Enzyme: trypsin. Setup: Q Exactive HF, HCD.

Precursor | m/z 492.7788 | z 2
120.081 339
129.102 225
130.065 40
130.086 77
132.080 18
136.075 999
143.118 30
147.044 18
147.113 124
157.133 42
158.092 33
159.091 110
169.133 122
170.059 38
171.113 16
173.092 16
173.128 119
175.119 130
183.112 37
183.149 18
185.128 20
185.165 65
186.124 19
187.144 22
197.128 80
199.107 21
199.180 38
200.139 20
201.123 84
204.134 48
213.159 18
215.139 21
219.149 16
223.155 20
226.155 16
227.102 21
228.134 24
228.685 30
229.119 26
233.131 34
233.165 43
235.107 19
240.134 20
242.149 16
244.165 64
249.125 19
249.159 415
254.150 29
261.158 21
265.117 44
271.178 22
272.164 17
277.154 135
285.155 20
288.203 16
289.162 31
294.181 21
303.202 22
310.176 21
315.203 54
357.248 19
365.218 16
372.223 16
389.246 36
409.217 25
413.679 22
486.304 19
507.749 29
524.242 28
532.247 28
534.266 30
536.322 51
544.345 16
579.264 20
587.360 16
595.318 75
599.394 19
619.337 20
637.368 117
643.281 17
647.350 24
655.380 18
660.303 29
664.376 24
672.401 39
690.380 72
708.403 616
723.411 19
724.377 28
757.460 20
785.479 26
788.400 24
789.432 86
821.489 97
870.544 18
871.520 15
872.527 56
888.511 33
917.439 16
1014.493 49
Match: YLATFTLR, high, 99%
Formula: C47H73N11O12
Theoretical neutral mass: 983.5440 Da
Precursor mass error: -1.0 ppm
Bond coverage: 7 of 7
Stretches of unproven order: none
Assignments: 175.119 [y1], 288.203 [y2], 389.246 [y3], 536.322 [y4], 637.368 [y5], 708.403 [y6], 821.489 [y7], 277.154 [b2], 158.092 [y1-NH3], 271.178 [y2-NH3], 372.223 [y3-NH3], 249.159 [a2], 157.133 [int LA-CO], 173.092 [int AT], 185.128 [int LA], 187.144 [int TL-CO], 197.128 [int TL-H2O], 215.139 [int TL], 249.125 [int TF], 120.081 [immonium F], 136.075 [immonium Y]